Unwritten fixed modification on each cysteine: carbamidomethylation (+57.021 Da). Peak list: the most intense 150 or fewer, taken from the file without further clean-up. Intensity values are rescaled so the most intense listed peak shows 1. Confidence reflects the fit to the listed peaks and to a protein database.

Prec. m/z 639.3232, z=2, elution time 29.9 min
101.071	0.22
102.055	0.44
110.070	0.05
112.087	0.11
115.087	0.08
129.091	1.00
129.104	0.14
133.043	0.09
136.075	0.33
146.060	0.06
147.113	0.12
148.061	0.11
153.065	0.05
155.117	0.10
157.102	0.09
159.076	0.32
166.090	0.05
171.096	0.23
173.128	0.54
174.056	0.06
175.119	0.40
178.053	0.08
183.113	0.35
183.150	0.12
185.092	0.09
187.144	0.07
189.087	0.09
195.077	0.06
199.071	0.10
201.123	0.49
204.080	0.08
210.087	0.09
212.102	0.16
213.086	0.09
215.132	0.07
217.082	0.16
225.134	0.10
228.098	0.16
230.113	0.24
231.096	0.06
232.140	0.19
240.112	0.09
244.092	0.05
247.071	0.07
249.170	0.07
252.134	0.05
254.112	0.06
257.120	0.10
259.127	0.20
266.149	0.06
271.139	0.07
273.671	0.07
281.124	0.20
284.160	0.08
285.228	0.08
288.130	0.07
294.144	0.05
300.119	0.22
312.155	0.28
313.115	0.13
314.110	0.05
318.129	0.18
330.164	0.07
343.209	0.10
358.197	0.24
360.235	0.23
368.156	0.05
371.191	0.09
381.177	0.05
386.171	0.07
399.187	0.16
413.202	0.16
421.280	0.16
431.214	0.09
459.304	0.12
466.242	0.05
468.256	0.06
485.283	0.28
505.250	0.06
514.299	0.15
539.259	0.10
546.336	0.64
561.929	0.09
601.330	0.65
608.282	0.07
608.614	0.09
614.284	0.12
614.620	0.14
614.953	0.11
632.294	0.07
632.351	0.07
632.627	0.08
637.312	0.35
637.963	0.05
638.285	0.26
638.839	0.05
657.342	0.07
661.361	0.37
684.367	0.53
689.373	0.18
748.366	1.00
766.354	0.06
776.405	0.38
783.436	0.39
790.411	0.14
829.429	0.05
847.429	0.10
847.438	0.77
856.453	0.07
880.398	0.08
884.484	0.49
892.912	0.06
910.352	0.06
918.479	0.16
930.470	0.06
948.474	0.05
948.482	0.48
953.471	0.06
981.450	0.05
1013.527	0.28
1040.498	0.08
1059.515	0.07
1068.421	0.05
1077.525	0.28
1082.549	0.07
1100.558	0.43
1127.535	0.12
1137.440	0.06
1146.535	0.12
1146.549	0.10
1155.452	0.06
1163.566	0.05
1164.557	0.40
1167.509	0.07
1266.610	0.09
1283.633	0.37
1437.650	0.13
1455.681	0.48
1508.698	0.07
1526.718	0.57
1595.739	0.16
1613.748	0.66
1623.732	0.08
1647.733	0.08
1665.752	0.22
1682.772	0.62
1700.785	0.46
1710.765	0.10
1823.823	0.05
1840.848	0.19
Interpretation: ISETVM[Oxidation]SRPLE - 0.99
Modifications: oxidation on M6
Formula: C53H92N14O20S
Theoretical neutral mass: 1276.6333 Da
Share of listed intensity explained: 35%
Backbone bonds with an ion: 9 of 10
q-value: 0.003
Observed mass: 1276.632 Da
Residues whose order the peaks leave open: P9-L10
What each peak is: 102.055 imm E, 112.087 imm R-NH3, 148.061 y1, 173.128 a2, 183.113 b2-H2O, 201.123 b2, 300.119 int. SET-H2O, 312.155 b3-H2O, 318.129 int. SET, 330.164 b3, 358.197 y3, 413.202 b4-H2O, 431.214 b4, 514.299 y4, 601.330 y5, 684.367 y6-CH4SO, 748.366 y6, 783.436 y7-CH4SO, 829.429 y7-H2O, 847.438 y7, 856.453 b8-CH4SO, 884.484 y8-CH4SO, 930.470 y8-H2O, 948.482 y8, 1013.527 y9-CH4SO, 1059.515 y9-H2O, 1077.525 y9, 1100.558 y10-CH4SO, 1146.549 y10-H2O, 1164.557 y10

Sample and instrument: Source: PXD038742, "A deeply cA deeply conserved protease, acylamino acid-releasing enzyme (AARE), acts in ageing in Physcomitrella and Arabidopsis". Conditions of this sample: organism: Physcomitrella patens. The digestion used trypsin. Data acquired on Q Exactive.